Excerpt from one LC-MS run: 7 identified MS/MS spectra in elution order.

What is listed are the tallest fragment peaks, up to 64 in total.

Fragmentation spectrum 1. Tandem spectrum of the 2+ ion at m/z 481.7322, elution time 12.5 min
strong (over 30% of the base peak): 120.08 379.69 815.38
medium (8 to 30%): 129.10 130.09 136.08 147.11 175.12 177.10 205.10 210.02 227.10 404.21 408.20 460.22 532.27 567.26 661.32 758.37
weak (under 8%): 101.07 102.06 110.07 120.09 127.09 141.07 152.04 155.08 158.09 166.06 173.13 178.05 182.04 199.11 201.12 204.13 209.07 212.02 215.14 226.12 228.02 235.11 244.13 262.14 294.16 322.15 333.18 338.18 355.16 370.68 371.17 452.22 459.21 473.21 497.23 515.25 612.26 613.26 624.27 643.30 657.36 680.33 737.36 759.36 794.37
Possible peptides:
1. FGPEQAADK (confidence 99%)
Chemical formula: C42H63N11O15
Calculated mass: 961.4505 Da
Share of listed intensity explained: 73%
Bond coverage: 8 of 8
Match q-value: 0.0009
Species: Bacillus subtilis
Order not shown by the fragments: none
Ion assignments: [(120.08, "immonium F"), (379.69, "y(7)^2"), (815.38, "y(8)"), (129.10, "y(1)-H2O"), (758.37, "y(7)"), (661.32, "y(6)"), (147.11, "y(1)"), (205.10, "b(2)"), (408.20, "y(8)^2"), (404.21, "y(4)"), (177.10, "a(2)"), (130.09, "y(1)-NH3"), (532.27, "y(5)"), (227.10, "int PE"), (155.08, "int GP"), (473.21, "precursor-NH3^2"), (322.15, "y(6)-H2O^2"), (643.30, "y(6)-H2O"), (244.13, "y(2)-H2O"), (262.14, "y(2)"), (355.16, "int PEQ"), (612.26, "int PEQAAD"), (199.11, "int PE-CO"), (102.06, "immonium E"), (515.25, "y(5)-NH3"), (127.09, "int GP-CO"), (101.07, "immonium Q"), (333.18, "y(3)"), (371.17, "y(7)-NH3^2"), (370.68, "y(7)-H2O^2"), (497.23, "int PEQAA"), (613.26, "b(6)-NH3")]

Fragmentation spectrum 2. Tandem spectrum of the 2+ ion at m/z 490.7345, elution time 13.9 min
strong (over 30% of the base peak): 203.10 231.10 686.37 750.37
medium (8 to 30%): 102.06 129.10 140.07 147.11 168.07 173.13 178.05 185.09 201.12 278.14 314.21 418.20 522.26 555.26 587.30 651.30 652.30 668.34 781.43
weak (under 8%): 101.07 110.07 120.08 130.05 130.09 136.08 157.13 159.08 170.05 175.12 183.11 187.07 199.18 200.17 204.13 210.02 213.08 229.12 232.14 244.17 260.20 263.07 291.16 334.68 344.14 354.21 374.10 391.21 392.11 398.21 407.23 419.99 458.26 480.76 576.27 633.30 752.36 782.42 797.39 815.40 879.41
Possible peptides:
1. TEVEDM(+15.99)LK (confidence 99%)
Chemical formula: C40H69N9O17S
Calculated mass: 979.4532 Da
Share of listed intensity explained: 52%
Bond coverage: 7 of 7
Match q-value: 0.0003
Species: Bacillus subtilis
Order not shown by the fragments: none
Ion assignments: [(203.10, "a(2)"), (231.10, "b(2)"), (750.37, "y(6)"), (201.12, "int EV-CO"), (651.30, "y(5)"), (129.10, "y(1)-H2O"), (522.26, "y(4)"), (147.11, "y(1)"), (102.06, "immonium E"), (587.30, "y(5)-CH4SO"), (407.23, "y(3)"), (633.30, "y(5)-H2O"), (130.09, "y(1)-NH3"), (458.26, "y(4)-CH4SO"), (879.41, "y(7)"), (260.20, "y(2)"), (213.08, "b(2)-H2O"), (229.12, "int EV"), (374.10, "int EDM(+15.99)-H2O"), (392.11, "int EDM(+15.99)"), (263.07, "int DM(+15.99)")]

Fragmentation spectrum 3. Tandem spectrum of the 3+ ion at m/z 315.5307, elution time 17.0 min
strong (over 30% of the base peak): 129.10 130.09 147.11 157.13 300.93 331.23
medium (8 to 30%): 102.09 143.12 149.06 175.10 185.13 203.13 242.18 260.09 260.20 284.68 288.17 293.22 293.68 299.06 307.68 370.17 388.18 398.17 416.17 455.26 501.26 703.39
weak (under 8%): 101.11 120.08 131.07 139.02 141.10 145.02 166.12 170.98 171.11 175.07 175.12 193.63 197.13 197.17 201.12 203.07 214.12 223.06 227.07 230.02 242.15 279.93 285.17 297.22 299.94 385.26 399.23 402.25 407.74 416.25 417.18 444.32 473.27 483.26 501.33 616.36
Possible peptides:
1. LKSDGLALK (confidence 99%)
Chemical formula: C42H77N11O13
Calculated mass: 943.5702 Da
Share of listed intensity explained: 49%
Bond coverage: 7 of 8
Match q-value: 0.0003
Species: Bacillus subtilis
Order not shown by the fragments: D4-G5
Ion assignments: [(147.11, "y(1)"), (129.10, "y(1)-H2O"), (130.09, "y(1)-NH3"), (331.23, "y(3)"), (260.20, "y(2)"), (501.26, "b(5)"), (703.39, "y(7)"), (307.68, "b(6)^2"), (242.18, "b(2)"), (260.09, "int SDG"), (166.12, "y(3)^2"), (473.27, "a(5)"), (416.25, "y(8)^2"), (101.11, "immonium K"), (407.74, "y(8)-NH3^2"), (616.36, "y(6)"), (483.26, "b(5)-H2O"), (444.32, "y(4)"), (242.15, "int GLA")]

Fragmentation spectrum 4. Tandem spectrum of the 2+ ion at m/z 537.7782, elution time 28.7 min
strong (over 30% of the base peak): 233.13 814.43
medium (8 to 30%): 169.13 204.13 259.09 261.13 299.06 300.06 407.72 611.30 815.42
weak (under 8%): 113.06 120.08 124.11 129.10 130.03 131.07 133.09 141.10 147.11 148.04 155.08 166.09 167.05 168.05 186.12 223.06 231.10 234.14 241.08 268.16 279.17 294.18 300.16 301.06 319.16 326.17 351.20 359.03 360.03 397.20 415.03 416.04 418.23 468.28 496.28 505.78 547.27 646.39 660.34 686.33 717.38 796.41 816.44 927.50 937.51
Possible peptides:
1. M(+15.99)LPGLEVDGK (confidence 99%)
Chemical formula: C46H79N11O16S
Calculated mass: 1073.5427 Da
Share of listed intensity explained: 64%
Bond coverage: 8 of 9
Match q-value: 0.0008
Species: Bacillus subtilis
Order not shown by the fragments: G4-L5
Ion assignments: [(233.13, "a(2)"), (814.43, "y(8)"), (407.72, "y(8)^2"), (261.13, "b(2)"), (611.30, "int PGLEVD"), (204.13, "y(2)"), (397.20, "int PGLE"), (717.38, "y(7)"), (418.23, "y(4)"), (796.41, "y(8)-H2O"), (496.28, "int PGLEV"), (505.78, "precursor-CH4SO^2"), (547.27, "y(5)"), (319.16, "y(3)"), (129.10, "y(1)-H2O"), (155.08, "int PG"), (268.16, "int LPG"), (186.12, "y(2)-H2O"), (147.11, "y(1)"), (351.20, "b(4)-CH4SO"), (294.18, "b(3)-CH4SO"), (927.50, "y(9)"), (300.16, "int GLE")]

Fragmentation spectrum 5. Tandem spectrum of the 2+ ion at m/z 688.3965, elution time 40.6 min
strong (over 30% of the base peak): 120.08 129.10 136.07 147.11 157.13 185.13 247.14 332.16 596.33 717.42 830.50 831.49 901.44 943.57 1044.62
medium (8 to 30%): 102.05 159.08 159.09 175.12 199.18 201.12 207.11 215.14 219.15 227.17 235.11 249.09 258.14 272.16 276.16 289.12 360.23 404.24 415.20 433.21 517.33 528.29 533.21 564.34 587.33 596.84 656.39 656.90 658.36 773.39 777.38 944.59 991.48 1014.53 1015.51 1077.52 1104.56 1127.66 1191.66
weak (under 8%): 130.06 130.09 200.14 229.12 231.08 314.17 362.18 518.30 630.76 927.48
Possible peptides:
1. AIM(+15.99)TLLAELKEK (confidence 99%)
Chemical formula: C61H110N14O19S
Calculated mass: 1374.7792 Da
Share of listed intensity explained: 55%
Bond coverage: 9 of 11
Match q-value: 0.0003
Species: Bacillus subtilis
Order not shown by the fragments: A1-I2, A7-E8
Ion assignments: [(157.13, "a(2)"), (830.50, "y(7)"), (185.13, "b(2)"), (129.10, "y(1)-H2O"), (717.42, "y(6)"), (1044.62, "y(9)"), (596.33, "y(10)^2"), (332.16, "b(3)"), (943.57, "y(8)"), (147.11, "y(1)"), (1191.66, "y(10)"), (199.18, "int LL-CO"), (528.29, "b(5)-H2O"), (415.20, "b(4)-H2O"), (433.21, "b(4)"), (249.09, "int M(+15.99)T"), (404.24, "y(3)"), (587.33, "y(10)-H2O^2"), (215.14, "int TL"), (276.16, "y(2)"), (517.33, "y(4)"), (258.14, "y(2)-H2O"), (102.05, "immonium E"), (227.17, "int LL"), (231.08, "int M(+15.99)T-H2O"), (362.18, "int IM(+15.99)T"), (314.17, "int LAE"), (130.09, "y(1)-NH3")]

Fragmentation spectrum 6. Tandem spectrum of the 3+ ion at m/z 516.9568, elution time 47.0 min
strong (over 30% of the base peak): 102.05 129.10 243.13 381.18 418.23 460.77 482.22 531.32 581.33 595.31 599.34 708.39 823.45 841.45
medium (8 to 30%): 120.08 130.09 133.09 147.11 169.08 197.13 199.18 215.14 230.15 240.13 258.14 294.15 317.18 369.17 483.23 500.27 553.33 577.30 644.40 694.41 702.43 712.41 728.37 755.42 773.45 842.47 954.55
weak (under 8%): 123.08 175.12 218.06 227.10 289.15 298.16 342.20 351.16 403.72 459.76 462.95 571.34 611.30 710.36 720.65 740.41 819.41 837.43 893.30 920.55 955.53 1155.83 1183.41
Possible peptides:
1. EKEIVLEILTSM(+15.99)K (confidence 99%)
Chemical formula: C68H121N15O23S
Calculated mass: 1547.8480 Da
Share of listed intensity explained: 70%
Bond coverage: 10 of 12
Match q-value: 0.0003
Species: Bacillus subtilis
Order not shown by the fragments: E1-K2, E3-I4
Ion assignments: [(595.31, "y(5)"), (482.22, "y(4)"), (418.23, "y(4)-CH4SO"), (102.05, "a(1)"), (381.18, "y(3)"), (841.45, "b(7)"), (581.33, "b(5)-H2O"), (129.10, "y(1)-H2O"), (708.39, "y(6)"), (823.45, "b(7)-H2O"), (243.13, "int EI"), (599.34, "b(5)"), (294.15, "y(2)"), (954.55, "b(8)"), (215.14, "int LT"), (483.23, "b(4)-NH3"), (147.11, "y(1)"), (694.41, "b(6)-H2O"), (369.17, "b(3)-H2O"), (258.14, "b(2)"), (500.27, "b(4)"), (317.18, "y(3)-CH4SO"), (240.13, "b(2)-H2O"), (130.09, "y(1)-NH3"), (197.13, "int LT-H2O"), (577.30, "y(5)-H2O"), (230.15, "a(2)"), (712.41, "b(6)"), (837.43, "y(7)"), (298.16, "y(5)^2"), (819.41, "y(7)-H2O"), (289.15, "y(5)-H2O^2"), (571.34, "a(5)"), (342.20, "int EIV")]

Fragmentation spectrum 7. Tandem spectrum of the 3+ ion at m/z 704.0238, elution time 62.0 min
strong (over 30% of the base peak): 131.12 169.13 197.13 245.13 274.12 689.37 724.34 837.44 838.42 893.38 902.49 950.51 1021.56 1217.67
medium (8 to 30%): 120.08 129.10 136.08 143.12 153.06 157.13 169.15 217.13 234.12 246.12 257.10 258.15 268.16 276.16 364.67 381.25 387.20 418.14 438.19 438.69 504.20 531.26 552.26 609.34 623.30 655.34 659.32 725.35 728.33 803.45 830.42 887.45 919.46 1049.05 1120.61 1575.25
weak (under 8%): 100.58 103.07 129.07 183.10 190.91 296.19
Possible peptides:
1. LC(+57.02)ISGGASM(+15.99)PVALLTAFEEK (confidence 99%)
Chemical formula: C92H152N22O30S2
Calculated mass: 2109.0486 Da
Share of listed intensity explained: 64%
Bond coverage: 13 of 19
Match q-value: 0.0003
Species: Bacillus subtilis
Order not shown by the fragments: L1-C2, S4-G5, G6-A7, S8-M9, F17-E18, E19-K20
Ion assignments: [(274.12, "b(2)"), (1217.67, "y(11)"), (1021.56, "y(9)"), (169.13, "int PV-CO"), (837.44, "y(7)"), (950.51, "y(8)"), (724.34, "y(6)"), (197.13, "int PV"), (893.38, "b(9)"), (623.30, "y(5)"), (268.16, "int PVA"), (120.08, "immonium F"), (276.16, "y(2)"), (387.20, "b(3)"), (659.32, "b(7)"), (728.33, "b(8)-H2O"), (609.34, "y(11)^2"), (552.26, "y(4)"), (1120.61, "y(10)"), (129.10, "y(1)-H2O"), (246.12, "a(2)"), (258.15, "y(2)-H2O"), (531.26, "b(5)"), (381.25, "int PVAL"), (129.07, "int GA")]

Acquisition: Sample from Bacillus subtilis. The study compares the proteome of Bacillus subtilis grown in two biofilm modes, pellicle biofilm and swarming, and the bacterial response to cerium oxide and SiO2 nanoparticles at high and low concentrations in each mode. Shotgun proteomics was used to find differences linked to growth mode, such as sporulation, and to nanoparticle exposure, such as iron homeostasis. Conditions of this sample: strain: NCIB3610. The proteins were cleaved with trypsin. Acquisition was done on Q Exactive.